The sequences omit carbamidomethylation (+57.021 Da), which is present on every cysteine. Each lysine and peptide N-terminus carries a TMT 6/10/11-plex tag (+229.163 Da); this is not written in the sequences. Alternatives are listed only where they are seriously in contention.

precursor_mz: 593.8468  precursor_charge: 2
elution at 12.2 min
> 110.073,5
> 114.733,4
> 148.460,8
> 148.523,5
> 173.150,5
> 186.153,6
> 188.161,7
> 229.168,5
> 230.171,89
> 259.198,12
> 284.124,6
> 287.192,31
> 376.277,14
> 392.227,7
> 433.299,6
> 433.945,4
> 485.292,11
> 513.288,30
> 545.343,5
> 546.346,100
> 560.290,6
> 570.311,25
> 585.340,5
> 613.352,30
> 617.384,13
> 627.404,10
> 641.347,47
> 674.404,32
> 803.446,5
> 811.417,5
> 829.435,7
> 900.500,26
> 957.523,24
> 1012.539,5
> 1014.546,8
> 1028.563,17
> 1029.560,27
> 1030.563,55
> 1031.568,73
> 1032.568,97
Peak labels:
cleaved tag 230.17
b(1) 287.19
y(7) 900.50
y(1) 376.28
a(1) 259.20
b(3) 485.29
y(2) 433.30
y(6) 803.45
b(7) 811.42
Interpretation: GPTGDPGK [highly likely]
Mods: only the fixed ones
Explained intensity: 23%
Backbone bonds with an ion: 5 of 7
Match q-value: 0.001
Source protein: Collagen alpha-2(I) chain (COL1A2, P08123)
Residues: 499-506
Organism: Homo sapiens
Observed mass: 1185.679 Da

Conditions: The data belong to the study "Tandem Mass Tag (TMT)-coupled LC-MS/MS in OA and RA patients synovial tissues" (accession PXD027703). The analysed material came from Homo sapiens. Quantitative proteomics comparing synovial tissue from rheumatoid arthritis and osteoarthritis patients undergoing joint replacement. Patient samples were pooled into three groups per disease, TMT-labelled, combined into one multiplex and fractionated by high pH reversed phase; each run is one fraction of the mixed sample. Recorded for this sample: run type: fraction series; material: synovial tissue; mixed groups: rheumatoid arthritis pools and osteoarthritis pools; extract: high pH reversed-phase peptide fraction. The protein sample was treated with trypsin for digestion. MS instrument: Q Exactive | fragmentation: HCD.